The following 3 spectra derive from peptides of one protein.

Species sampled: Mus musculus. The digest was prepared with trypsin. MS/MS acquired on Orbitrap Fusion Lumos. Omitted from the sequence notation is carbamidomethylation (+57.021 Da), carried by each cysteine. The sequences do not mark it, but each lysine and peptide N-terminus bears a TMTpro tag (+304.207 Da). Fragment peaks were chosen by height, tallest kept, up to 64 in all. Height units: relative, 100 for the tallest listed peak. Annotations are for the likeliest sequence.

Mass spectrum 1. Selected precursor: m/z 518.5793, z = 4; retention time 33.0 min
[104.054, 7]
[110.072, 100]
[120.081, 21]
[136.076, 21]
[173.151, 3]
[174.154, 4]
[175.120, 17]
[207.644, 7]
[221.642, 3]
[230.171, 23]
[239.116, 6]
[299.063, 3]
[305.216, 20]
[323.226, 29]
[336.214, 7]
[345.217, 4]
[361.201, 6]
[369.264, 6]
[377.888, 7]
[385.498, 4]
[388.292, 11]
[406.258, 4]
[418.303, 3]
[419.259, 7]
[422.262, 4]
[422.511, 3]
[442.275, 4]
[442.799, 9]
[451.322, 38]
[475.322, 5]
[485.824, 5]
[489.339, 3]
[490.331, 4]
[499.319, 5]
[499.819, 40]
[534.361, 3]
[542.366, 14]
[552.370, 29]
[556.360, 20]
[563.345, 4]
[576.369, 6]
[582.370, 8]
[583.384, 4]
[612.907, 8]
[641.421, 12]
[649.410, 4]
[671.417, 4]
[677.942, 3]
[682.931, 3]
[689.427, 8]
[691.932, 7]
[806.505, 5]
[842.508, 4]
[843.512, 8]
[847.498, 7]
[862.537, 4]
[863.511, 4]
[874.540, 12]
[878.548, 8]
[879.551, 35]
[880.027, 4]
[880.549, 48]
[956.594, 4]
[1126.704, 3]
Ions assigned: 110.072 -> imm H; 499.819 -> b3++; 451.322 -> y1; 552.370 -> y2; 120.081 -> imm F; 556.360 -> b4++; 305.216 -> whole tag; 641.421 -> b6++; 442.799 -> b2++; 689.427 -> y3; 612.907 -> b5++; 847.498 -> y5; 336.214 -> y3-H2O++; 691.932 -> b7++; 369.264 -> b1++; 239.116 -> int TH; 671.417 -> y3-H2O; 345.217 -> y3++; 682.931 -> b7-H2O++; 534.361 -> y2-H2O
Sequence: KFNILGTHTK [high, 99%]

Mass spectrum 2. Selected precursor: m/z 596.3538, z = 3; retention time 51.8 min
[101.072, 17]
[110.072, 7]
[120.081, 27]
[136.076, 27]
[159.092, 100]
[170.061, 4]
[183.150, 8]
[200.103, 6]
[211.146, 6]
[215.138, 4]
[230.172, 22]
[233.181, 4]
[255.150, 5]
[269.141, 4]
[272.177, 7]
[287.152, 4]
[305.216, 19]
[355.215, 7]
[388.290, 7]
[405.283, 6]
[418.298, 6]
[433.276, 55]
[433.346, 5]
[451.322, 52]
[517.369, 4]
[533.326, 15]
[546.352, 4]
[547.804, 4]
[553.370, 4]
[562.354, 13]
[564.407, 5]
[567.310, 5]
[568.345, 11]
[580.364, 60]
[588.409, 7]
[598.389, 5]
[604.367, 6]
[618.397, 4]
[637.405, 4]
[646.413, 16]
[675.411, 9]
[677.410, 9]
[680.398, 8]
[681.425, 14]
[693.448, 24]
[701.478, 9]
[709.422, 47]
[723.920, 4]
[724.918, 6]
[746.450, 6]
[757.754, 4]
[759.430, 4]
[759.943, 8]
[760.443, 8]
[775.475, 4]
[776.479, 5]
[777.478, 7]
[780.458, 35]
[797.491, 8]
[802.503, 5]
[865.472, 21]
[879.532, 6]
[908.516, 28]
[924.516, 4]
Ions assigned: 159.092 -> imm W; 580.364 -> y2; 433.276 -> b1; 451.322 -> y1; 709.422 -> b3; 780.458 -> b4; 908.516 -> b5; 136.076 -> imm Y; 693.448 -> y3; 305.216 -> whole tag; 101.072 -> imm Q; 681.425 -> a3; 562.354 -> y2-H2O; 568.345 -> a2; 200.103 -> int AQ; 879.532 -> y4; 405.283 -> a1
Sequence: QYLAQWLEK [high, 99%]

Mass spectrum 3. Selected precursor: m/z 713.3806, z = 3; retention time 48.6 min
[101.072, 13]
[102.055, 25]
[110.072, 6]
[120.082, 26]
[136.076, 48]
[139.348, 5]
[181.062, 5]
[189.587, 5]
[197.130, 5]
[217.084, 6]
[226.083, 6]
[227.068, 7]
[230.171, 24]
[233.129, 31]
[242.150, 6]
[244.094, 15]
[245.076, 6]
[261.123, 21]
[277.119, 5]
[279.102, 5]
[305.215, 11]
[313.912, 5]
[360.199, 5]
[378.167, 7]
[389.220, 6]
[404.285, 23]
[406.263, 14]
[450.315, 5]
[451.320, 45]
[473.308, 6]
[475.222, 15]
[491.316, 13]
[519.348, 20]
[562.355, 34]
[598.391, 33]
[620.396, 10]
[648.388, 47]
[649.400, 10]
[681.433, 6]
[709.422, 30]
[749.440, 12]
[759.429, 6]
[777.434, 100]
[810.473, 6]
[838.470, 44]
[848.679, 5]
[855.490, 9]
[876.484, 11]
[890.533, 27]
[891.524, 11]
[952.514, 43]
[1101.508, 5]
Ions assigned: 777.434 -> b4; 136.076 -> imm Y; 648.388 -> b3; 451.320 -> y1; 598.391 -> y2; 120.082 -> imm F; 102.055 -> imm E; 519.348 -> b2; 244.094 -> int QD; 406.263 -> b1; 101.072 -> imm Q; 749.440 -> a4; 876.484 -> y4; 305.215 -> whole tag; 620.396 -> a3; 227.068 -> int DE-H2O; 759.429 -> b4-H2O; 217.084 -> int DE-CO; 245.076 -> int DE; 242.150 -> int LQ
Sequence: TLEELQDEYDFK [high, 99%]

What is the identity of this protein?
Signal transducer and activator of transcription 1 (Stat1, P42225).

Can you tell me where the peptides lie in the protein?
QYLAQWLEK (32-40), TLEELQDEYDFK (162-173), KFNILGTHTK (379-388).

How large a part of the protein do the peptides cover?
They account for 31 of the protein's 749 residues (4%).